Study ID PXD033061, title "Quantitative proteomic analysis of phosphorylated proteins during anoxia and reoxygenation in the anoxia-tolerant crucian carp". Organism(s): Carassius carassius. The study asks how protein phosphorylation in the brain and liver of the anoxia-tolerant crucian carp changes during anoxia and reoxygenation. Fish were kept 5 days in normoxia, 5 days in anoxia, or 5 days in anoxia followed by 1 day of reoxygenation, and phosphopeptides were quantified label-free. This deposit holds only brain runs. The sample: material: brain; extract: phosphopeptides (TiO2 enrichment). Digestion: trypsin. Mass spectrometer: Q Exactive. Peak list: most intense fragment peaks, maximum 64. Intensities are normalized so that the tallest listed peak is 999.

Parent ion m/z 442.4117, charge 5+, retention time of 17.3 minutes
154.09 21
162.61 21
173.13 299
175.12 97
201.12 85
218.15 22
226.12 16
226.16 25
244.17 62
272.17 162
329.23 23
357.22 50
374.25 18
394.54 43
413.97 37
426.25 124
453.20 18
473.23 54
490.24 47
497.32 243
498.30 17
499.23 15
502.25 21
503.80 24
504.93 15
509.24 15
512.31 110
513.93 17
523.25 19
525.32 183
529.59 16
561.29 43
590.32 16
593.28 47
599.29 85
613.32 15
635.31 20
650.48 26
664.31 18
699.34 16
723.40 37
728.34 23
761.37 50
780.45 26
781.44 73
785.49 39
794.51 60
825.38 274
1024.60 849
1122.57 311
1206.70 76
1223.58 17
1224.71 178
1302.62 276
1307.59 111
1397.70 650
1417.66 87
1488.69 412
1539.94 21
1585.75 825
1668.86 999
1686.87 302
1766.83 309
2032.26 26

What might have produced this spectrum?
  RTVS(+79.97)VPADSRPHPESEHAR (prob. 98%)

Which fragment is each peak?
y1 at 175.12; a3 at 329.23; b3 at 357.22; b4-H3PO4 at 426.25; y12+++ at 473.23; b5-H3PO4 at 525.32; y5 at 599.29; y6 at 728.34; y7 at 825.38; y11 at 1302.62; y12 at 1417.66; y13 at 1488.69; y14 at 1585.75

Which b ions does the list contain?
b3.

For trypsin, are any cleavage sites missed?
1 in total, after R1.

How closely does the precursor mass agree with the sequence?
Calculated m/z 442.4119 implies an error of -0.5 ppm.

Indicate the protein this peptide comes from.
Ras/Rap GTPase-activating protein SynGAP isoform X1 (syngap1a, A0A6P6LUJ1, Carassius auratus), residues 72 to 90; the same sequence is also encoded elsewhere (other genes: 1).